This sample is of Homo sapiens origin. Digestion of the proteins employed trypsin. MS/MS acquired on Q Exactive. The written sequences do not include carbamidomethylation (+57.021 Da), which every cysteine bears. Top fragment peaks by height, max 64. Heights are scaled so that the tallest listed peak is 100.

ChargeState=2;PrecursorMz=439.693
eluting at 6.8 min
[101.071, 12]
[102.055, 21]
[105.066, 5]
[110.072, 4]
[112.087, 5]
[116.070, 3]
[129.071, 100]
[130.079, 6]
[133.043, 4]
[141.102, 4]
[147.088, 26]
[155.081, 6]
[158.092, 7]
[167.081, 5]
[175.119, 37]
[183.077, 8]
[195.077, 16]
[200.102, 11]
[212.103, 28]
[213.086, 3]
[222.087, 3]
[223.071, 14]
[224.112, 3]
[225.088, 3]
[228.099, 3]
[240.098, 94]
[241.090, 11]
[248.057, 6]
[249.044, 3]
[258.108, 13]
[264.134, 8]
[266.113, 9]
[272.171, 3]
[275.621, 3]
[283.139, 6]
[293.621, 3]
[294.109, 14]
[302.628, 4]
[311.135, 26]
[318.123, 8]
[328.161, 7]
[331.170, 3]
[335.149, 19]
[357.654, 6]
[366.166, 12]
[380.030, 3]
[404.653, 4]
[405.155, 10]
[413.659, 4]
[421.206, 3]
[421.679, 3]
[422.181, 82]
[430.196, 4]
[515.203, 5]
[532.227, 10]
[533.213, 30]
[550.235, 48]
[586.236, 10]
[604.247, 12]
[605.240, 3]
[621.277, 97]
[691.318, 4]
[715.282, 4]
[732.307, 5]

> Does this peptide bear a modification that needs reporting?
No, none.

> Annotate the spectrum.
175.119 is y(1) +R | 335.149 is y(2) +C | 422.181 is y(3) +S | 550.235 is y(4) +Q | 275.621 is y(4)^2 | 621.277 is y(5) +A | 258.108 is b(2) +EQ | 158.092 is y(1)-17 | 318.123 is y(2)-17 | 405.155 is y(3)-17 | 532.227 is y(4)-18 | 533.213 is y(4)-17 | 604.247 is y(5)-17 | 302.628 is y(5)-17^2 | 732.307 is y(6)-17 | 366.166 is y(6)-18^2 | 240.098 is b(2)-18 | 311.135 is b(3)-18 | 102.055 is a(1) | 200.102 is int(QA) | 328.161 is int(QAQ) | 101.071 is immonium Q | 112.087 is immonium R-17 | 133.043 is immonium C(cam)

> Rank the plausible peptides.
EQAQSCR
Reliability: 99%

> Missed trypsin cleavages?
None.

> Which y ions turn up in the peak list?
y1, y2, y3, y4 and y5.

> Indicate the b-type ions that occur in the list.
b2.

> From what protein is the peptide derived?
Spectrin alpha chain, non-erythrocytic 1 (SPTAN1, Q13813), residues 951 to 957.